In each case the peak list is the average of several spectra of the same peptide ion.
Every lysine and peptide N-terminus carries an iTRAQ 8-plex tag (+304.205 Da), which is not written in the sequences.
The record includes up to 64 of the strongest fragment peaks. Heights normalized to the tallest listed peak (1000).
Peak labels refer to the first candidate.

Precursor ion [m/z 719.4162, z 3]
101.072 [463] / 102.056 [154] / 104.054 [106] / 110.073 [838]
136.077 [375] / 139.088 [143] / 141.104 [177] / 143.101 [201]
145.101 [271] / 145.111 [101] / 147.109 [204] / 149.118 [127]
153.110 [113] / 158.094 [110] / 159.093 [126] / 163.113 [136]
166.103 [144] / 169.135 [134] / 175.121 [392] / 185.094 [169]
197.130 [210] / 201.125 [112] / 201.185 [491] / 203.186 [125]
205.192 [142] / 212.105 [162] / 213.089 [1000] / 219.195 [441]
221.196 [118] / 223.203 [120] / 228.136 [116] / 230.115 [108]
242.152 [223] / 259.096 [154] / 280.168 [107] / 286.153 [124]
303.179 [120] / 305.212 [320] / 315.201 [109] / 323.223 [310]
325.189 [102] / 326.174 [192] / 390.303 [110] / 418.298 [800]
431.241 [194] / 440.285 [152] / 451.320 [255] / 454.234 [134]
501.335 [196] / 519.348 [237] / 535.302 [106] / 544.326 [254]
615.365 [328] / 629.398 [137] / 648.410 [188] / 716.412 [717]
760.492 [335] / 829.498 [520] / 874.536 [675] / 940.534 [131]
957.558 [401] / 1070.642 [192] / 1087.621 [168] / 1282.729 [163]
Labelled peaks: 175.12 y(1) +R, 303.18 y(2) +Q, 431.24 y(3) +Q, 544.33 y(4) +L, 615.37 y(5) +A, 716.41 y(6) +T, 829.50 y(7) +L, 957.56 y(8) +Q, 1070.64 y(9) +I, 1282.73 y(11) +PD, 418.30 b(1) +L, 519.35 b(2) +T, 760.49 b(4) +QL, 874.54 b(5) +N, 158.09 y(1)-17, 286.15 y(2)-17, 940.53 y(8)-17, 501.34 b(2)-18, 629.40 b(3)-18, 390.30 a(1), 325.19 LNP internal, 326.17 PDI internal, 454.23 PDIQ internal, 101.07 immonium Q, 305.21 tag ion
Proposed peptide: LTQLNPDIQLTALQQR - almost certain, 99%
Mods: only the fixed ones
Calculated monoisotopic mass: 2155.2268 Da
Share of listed intensity explained: 47%
Cleavages seen: 13 of 15
Residues the ladder does not order: Q3-L4, P6-D7

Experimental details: The biological material was derived from Escherichia coli. Fragmented by HCD.